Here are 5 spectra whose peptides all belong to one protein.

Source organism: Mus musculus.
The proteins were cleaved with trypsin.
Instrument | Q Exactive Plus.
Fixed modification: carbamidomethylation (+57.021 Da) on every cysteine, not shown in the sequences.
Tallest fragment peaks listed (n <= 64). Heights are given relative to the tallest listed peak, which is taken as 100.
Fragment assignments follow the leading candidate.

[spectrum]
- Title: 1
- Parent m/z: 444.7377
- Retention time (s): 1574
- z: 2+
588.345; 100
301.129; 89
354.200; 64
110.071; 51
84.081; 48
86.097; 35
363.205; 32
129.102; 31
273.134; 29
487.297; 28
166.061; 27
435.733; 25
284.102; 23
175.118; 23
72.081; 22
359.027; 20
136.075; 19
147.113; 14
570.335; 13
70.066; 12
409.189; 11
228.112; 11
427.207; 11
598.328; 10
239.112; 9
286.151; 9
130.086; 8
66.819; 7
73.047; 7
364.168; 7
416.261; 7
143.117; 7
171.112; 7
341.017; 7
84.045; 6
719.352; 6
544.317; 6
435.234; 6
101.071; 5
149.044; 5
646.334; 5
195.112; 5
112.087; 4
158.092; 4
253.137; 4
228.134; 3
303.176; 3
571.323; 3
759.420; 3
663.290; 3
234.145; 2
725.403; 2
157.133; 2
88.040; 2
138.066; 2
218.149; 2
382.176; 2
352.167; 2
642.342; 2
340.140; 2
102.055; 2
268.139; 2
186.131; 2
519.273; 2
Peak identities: 84.045 is immonium Q-NH3, 86.097 is immonium L/I, 101.071 is immonium Q, 110.071 is immonium H, 112.087 is immonium R-NH3, 136.075 is immonium Y, 158.092 is y1-NH3, 175.118 is y1, 239.112 is int. HT, 273.134 is a2, 286.151 is y2-NH3, 301.129 is b2, 303.176 is y2, 354.200 is y6-H2O^2, 363.205 is y6^2, 416.261 is y3, 435.733 is precursor-H2O^2, 487.297 is y4, 570.335 is y5-H2O, 571.323 is y5-NH3, 588.345 is y5, 725.403 is y6
Best hit: YHTAIQR, 0.99

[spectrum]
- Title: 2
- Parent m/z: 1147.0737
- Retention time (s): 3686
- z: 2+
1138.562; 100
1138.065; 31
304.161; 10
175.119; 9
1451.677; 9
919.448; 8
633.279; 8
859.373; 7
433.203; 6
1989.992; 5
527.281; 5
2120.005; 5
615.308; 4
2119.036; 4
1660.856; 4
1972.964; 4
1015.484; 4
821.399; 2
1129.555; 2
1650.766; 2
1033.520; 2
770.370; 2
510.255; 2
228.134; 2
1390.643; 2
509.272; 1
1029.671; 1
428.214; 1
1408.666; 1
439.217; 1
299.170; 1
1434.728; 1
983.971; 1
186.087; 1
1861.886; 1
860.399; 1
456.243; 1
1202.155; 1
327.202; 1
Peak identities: 175.119 is y1, 228.134 is b2, 299.170 is int. AVQ, 304.161 is y2, 327.202 is b3, 428.214 is int. EAVQ, 433.203 is y3, 439.217 is b4-NH3, 456.243 is b4, 509.272 is b5-H2O, 510.255 is b5-NH3, 527.281 is b5, 633.279 is y5, 770.370 is y13^2, 859.373 is y7, 919.448 is y16^2, 983.971 is y17^2, 1015.484 is y8, 1033.520 is y18^2, 1138.065 is precursor-H2O^2, 1138.562 is precursor-NH3^2, 1451.677 is y12-NH3, 1650.766 is y14-NH3, 1660.856 is b15, 1972.964 is b18-NH3, 1989.992 is b18, 2119.036 is b19
Best hit: QVVEAVQAPVQERPEAEEER, 0.99

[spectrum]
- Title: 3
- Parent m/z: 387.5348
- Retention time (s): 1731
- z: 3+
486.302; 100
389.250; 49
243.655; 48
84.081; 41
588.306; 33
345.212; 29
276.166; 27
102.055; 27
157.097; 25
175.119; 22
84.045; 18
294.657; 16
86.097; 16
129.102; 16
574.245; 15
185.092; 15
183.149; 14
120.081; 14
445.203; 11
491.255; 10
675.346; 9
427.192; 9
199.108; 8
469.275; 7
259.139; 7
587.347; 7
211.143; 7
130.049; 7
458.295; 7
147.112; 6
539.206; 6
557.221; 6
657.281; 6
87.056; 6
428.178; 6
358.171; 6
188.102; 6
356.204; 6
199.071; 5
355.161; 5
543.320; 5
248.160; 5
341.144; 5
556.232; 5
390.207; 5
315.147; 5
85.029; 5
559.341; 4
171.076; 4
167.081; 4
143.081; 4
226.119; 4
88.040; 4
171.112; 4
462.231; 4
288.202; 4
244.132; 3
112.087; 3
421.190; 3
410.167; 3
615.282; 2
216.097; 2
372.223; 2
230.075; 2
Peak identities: 84.045 is immonium E-H2O, 84.081 is immonium K-NH3, 86.097 is immonium L/I, 87.056 is immonium N, 88.040 is immonium D, 102.055 is immonium E, 112.087 is immonium R-NH3, 171.076 is b3-NH3^2, 171.112 is int. TP-CO, 175.119 is y1, 183.149 is int. PL-CO, 199.108 is int. TP, 211.143 is int. PL, 226.119 is b2-H2O, 230.075 is int. DN, 243.655 is y4^2, 244.132 is b2, 259.139 is y2-NH3, 276.166 is y2, 341.144 is b3-NH3, 358.171 is b3, 372.223 is y3-NH3, 389.250 is y3, 427.192 is b4-H2O, 428.178 is b4-NH3, 445.203 is b4, 469.275 is y4-NH3, 486.302 is y4, 556.232 is b5-H2O, 557.221 is b5-NH3, 574.245 is b5, 587.347 is y5, 657.281 is b6-H2O
Best hit: KDNSETPLTR, 0.99

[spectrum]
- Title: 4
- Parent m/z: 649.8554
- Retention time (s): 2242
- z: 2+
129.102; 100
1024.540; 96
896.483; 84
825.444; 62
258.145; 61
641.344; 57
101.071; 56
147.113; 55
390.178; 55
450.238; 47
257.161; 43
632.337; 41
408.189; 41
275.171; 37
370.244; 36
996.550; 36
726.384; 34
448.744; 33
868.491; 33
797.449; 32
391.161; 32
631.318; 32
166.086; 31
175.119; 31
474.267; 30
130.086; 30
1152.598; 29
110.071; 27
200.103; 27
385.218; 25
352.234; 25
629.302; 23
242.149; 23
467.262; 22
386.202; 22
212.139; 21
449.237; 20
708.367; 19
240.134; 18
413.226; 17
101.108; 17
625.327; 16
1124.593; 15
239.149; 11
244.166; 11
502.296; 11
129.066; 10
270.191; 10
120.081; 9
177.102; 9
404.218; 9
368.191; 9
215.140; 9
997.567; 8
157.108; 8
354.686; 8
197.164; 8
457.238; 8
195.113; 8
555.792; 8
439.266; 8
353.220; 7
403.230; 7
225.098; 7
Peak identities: 101.071 is immonium Q, 101.108 is immonium K, 129.102 is y1-H2O, 130.086 is y1-NH3, 147.113 is y1, 200.103 is int. AQ, 257.161 is y2-H2O, 258.145 is y2-NH3, 270.191 is b2, 275.171 is y2, 354.686 is b6-H2O^2, 385.218 is y3-H2O, 386.202 is y3-NH3, 403.230 is y3, 404.218 is b7-H2O^2, 413.226 is b7^2, 448.744 is b8^2, 457.238 is y4-NH3, 474.267 is y4, 625.327 is b5, 641.344 is precursor-NH3^2, 708.367 is b6-H2O, 726.384 is b6, 797.449 is a7, 825.444 is b7, 868.491 is a8, 896.483 is b8, 996.550 is a9, 1024.540 is b9, 1124.593 is y10-H2O, 1152.598 is b10
Best hit: RLPEETVAQQK, 0.99

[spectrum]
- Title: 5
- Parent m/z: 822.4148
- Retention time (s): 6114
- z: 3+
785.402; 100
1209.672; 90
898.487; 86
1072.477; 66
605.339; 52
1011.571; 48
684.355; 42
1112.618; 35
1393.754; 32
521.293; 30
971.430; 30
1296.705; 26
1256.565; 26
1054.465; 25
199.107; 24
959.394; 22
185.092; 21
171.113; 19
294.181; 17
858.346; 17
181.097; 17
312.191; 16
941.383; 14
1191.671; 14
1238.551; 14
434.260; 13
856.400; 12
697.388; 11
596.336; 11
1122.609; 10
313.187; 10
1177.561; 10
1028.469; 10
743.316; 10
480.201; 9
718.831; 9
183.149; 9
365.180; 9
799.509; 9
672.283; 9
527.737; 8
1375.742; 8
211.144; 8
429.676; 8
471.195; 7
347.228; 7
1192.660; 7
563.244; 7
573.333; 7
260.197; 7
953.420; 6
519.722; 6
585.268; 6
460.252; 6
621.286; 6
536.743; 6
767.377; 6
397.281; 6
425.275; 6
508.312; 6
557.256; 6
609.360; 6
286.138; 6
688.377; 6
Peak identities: 171.113 is int. TP-CO, 181.097 is int. TP-H2O, 183.149 is a2, 185.092 is int. PS, 199.107 is int. TP, 211.144 is b2, 260.197 is y2, 286.138 is int. TPS, 294.181 is int. PTL-H2O, 312.191 is int. PTL, 313.187 is int. PSK, 347.228 is y3, 425.275 is int. PTLL, 434.260 is y4, 521.293 is y5, 527.737 is b10-H2O^2, 536.743 is b10^2, 557.256 is int. PSKDE, 585.268 is b11^2, 596.336 is y11-H2O^2, 605.339 is y11^2, 609.360 is int. PSPTLL, 672.283 is int. PSKDED, 684.355 is y6, 688.377 is y13-H2O^2, 697.388 is y13^2, 718.831 is b14-H2O^2, 785.402 is y7, 856.400 is b8, 898.487 is y8, 953.420 is b9-H2O, 971.430 is b9, 1011.571 is y9, 1054.465 is b10-H2O, 1072.477 is b10, 1112.618 is y10, 1191.671 is y11-H2O, 1209.672 is y11, 1238.551 is b12-H2O, 1256.565 is b12, 1296.705 is y12, 1375.742 is y13-H2O, 1393.754 is y13
Best hit: IPSKDEDADTPSPTLLTYSSSLK, 0.99

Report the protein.
Ladinin-1 (Lad1, P57016).

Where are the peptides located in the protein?
QVVEAVQAPVQERPEAEEER (98-117), RLPEETVAQQK (170-180), IPSKDEDADTPSPTLLTYSSSLK (356-378), KDNSETPLTR (393-402), YHTAIQR (422-428).

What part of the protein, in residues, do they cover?
covered=71; length=528 residues; coverage=13%